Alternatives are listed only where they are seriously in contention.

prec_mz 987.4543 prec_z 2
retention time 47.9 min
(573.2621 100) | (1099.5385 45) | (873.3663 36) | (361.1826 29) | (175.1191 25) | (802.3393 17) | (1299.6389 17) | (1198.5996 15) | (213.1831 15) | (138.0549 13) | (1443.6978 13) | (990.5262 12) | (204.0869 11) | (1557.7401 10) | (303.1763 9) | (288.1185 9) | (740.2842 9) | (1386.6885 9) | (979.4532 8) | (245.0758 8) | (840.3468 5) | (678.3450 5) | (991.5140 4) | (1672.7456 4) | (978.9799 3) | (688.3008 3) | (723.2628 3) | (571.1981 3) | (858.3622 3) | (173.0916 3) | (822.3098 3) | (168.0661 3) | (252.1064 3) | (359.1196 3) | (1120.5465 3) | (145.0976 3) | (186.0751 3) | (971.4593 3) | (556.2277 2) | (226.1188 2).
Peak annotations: y1 175.1191; y3 361.1826; y5 573.2621; y6 688.3008; y7 802.3393; y8 873.3663; y10 1099.5385; y11 1198.5996; y12 1299.6389; y13 1386.6885; y14 1443.6978; y15 1557.7401; b2 173.0916; b3 288.1185; y5-NH3 556.2277; b6-NH3 571.1981; b9-NH3 858.3622; a2 145.0976; internal DE 245.0758; internal DEN 359.1196
Top candidate: TADENGSTVILANDPDADR 99%
Mods: none
Chemical formula: C79H128N24O35
Calculated mass: 1972.8974 Da
Precursor mass error: -1.7 ppm
Explained intensity: 75%
Bond coverage: 14 of 18
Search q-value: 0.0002
Residues the ladder does not order: T1-A2, P15-D16, A17-D18

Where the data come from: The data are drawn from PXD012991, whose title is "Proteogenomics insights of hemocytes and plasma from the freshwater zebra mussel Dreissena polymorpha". The sample was taken from Dreissena polymorpha. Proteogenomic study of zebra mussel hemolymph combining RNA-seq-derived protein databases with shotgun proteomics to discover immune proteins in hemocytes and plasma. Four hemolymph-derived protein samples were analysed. The protease here was trypsin. Which instrument? Q Exactive.